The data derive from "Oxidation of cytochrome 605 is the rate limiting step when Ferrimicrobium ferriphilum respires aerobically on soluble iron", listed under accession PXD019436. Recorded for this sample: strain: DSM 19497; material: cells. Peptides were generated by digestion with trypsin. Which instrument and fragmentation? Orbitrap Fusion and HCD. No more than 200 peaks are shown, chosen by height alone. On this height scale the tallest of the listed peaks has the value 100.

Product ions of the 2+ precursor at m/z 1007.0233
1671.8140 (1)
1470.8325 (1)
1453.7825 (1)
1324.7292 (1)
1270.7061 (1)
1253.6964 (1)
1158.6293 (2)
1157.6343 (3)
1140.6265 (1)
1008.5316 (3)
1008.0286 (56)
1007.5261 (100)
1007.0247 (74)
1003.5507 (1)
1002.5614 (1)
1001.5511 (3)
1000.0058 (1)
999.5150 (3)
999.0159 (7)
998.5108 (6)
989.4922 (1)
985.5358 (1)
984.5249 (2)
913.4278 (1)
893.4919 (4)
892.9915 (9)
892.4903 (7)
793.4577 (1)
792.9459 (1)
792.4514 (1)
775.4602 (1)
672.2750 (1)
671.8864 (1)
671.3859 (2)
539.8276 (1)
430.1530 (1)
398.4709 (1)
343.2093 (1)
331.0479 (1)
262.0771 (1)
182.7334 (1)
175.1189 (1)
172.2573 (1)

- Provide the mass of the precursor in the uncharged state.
  2012.032 Da. Working: subtract the proton mass 1.00728 from the m/z, then multiply by 2.

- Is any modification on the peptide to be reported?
  No reportable modification.

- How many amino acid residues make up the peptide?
  It has 18 residues.

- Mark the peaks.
  175.12 = y1, 343.21 = y3, 430.15 = b4, 671.39 = y12^2+, 671.89 = y12^2+ M+1, 672.28 = b6, 775.46 = y6, 792.45 = y14^2+, 792.95 = y14^2+ M+1, 892.49 = y16^2+, 892.99 = y16^2+ M+1, 893.49 = y16^2+ M+2, 913.43 = b9, 984.52 = y8-NH3, 985.54 = y8-NH3 M+1, 998.51 = precursor-NH3^2+, 999.02 = precursor-NH3^2+ M+1, 999.52 = precursor-NH3^2+ M+2, 1001.55 = y8, 1002.56 = y8 M+1, 1007.02 = precursor^2+, 1007.53 = precursor^2+ M+1, 1008.03 = precursor^2+ M+2, 1008.53 = precursor^2+ M+3, 1140.63 = y10-NH3, 1157.63 = y10, 1158.63 = y10 M+1, 1253.70 = y11-NH3, 1270.71 = y11, 1324.73 = y12-NH3, 1453.78 = y13-NH3

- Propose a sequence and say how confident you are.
  NDAELEALGVPEYLRPAR
Posterior probability: 0.99

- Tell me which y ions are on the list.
  y1, y3, y6, y8, y10, y11, y12, y14 and y16.

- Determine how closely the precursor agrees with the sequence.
  The theoretical m/z is 1007.0236, which gives an error of -0.3 ppm.

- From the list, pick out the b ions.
  b4, b6 and b9.

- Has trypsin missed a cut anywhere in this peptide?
  No, none.